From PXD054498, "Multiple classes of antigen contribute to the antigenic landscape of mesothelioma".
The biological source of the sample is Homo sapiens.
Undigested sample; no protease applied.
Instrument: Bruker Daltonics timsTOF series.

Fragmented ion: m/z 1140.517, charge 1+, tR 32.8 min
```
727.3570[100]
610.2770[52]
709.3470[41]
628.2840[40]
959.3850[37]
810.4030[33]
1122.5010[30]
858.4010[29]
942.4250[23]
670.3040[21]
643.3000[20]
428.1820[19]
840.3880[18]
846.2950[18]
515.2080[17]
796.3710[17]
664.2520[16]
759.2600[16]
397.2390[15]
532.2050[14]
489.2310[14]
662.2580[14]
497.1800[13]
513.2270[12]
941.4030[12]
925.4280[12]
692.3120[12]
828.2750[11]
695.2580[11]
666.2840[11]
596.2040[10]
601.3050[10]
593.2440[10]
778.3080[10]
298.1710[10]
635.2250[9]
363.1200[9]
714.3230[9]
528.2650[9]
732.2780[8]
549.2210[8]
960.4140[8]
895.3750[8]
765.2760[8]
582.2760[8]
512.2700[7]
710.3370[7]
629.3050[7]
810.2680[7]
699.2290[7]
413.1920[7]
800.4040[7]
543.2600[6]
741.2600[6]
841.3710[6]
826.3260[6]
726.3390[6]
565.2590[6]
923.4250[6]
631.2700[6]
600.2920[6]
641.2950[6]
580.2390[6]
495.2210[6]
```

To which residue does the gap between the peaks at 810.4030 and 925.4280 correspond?
For a gap of 115.0250, the match is aspartate (D), with residue mass 115.0269.

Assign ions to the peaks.
513.2270 is y4, 810.4030 is y7 +PSI, 925.4280 is y8 +D, 428.1820 is b4, 515.2080 is b5 +S, 628.2840 is b6 +I, 727.3570 is b7 +V, 858.4010 is b8 +M, 495.2210 is y4-H2O, 610.2770 is b6-H2O, 709.3470 is b7-H2O, 710.3370 is b7-NH3, 840.3880 is b8-H2O, 841.3710 is b8-NH3, 942.4250 is b9-NH3, 600.2920 is a6, 1122.5010 is precursor-H2O, 298.1710 is internal PSI, 397.2390 is internal PSIV

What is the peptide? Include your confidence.
NTDPSIVMTY
ID confidence: almost certain, 99%
Competing matches: -

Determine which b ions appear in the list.
b4, b5, b6, b7 and b8.

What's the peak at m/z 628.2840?
Ion b6 is the peak at m/z 628.2840: the first 6 residues (NTDPSI), charge 1+.

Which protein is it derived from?
Anaphase-promoting complex subunit 1 (ANAPC1, Q9H1A4), residues 250 to 259.

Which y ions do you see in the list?
y4, y7 and y8.